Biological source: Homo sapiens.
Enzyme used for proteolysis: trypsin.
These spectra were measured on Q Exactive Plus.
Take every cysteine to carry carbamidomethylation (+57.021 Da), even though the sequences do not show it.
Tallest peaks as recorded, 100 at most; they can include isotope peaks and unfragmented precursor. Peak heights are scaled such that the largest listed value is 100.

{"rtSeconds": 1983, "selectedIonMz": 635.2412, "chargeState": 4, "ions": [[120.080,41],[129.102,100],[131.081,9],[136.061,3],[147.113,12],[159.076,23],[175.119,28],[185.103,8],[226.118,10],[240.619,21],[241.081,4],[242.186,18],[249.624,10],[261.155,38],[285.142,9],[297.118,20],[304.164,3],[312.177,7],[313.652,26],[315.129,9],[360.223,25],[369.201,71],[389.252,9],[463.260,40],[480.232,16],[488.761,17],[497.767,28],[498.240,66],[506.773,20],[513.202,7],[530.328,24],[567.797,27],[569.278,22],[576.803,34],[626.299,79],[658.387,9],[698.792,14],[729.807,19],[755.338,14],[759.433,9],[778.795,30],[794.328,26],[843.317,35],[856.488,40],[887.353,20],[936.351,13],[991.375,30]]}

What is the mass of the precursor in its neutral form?
That works out to 2536.936 Da: (m/z − 1.00728) × 4.

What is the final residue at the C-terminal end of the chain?
That is arginine (R).

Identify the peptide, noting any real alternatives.
- LKFS(+79.97)DEEDGRDS(+79.97)DEEGAEGHR - 98%

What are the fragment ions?
y6 626.299
y3 369.201
y4 498.240
imm(F) 120.080
b14-H3PO4(2+) 843.317
b13-H3PO4(2+) 778.795
y1 175.119
y6(2+) 313.652
y5 569.278
y4-H2O(2+) 240.619
b2 242.186
y4-H2O 480.232
y13-H3PO4(2+) 698.792
y7 755.338
b16-H3PO4(2+) 936.351
y4(2+) 249.624
internal-GAEG 315.129
b3 389.252
y5(2+) 285.142
y3(2+) 185.103
y2 312.177

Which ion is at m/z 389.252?
The ion observed at m/z 389.252 is b3. It represents the first 3 residues (LKF), charge 1+.

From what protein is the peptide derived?
Protein PRRC2A (PRRC2A, P48634), residues 339 to 359.